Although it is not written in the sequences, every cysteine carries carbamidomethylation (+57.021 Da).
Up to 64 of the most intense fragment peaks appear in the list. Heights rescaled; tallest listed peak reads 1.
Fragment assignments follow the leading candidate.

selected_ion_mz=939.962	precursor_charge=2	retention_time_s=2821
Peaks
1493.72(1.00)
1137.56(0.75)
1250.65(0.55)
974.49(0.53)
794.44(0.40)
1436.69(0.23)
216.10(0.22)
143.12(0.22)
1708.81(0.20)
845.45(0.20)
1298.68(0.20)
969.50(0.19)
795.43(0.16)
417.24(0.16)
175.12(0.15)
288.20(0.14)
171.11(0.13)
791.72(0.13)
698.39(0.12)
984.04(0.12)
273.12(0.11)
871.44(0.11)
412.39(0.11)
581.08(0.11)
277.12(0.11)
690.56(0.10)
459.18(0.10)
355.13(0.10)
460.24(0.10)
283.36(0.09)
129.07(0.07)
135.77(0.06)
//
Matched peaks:
175.12: y1 +R
288.20: y2 +L
417.24: y3 +E
845.45: y6 +EWL
974.49: y7 +E
1137.56: y8 +Y
1250.65: y9 +L
1436.69: y11 +GE
1493.72: y12 +G
1708.81: y14 +SQ
171.11: b2 +AV
698.39: y5-H2O
143.12: a2
216.10: internal-SQ
273.12: internal-SQG
Peptide: AVSQGGELYEEWLELR
Probability: 99%
Modifications: none
Share of listed intensity explained: 68%
Backbone bonds with an ion: 10 of 15

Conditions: The sample derives from Homo sapiens. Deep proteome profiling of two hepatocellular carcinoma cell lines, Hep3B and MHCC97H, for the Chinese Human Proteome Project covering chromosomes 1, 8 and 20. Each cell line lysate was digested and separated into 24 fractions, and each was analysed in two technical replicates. The sample: run type: fraction series; strain: Hep3B; material: cells; health: hepatocellular carcinoma; method: Q Exactive, data-dependent LC-MS/MS; fraction: fraction 3. Frag. method: HCD.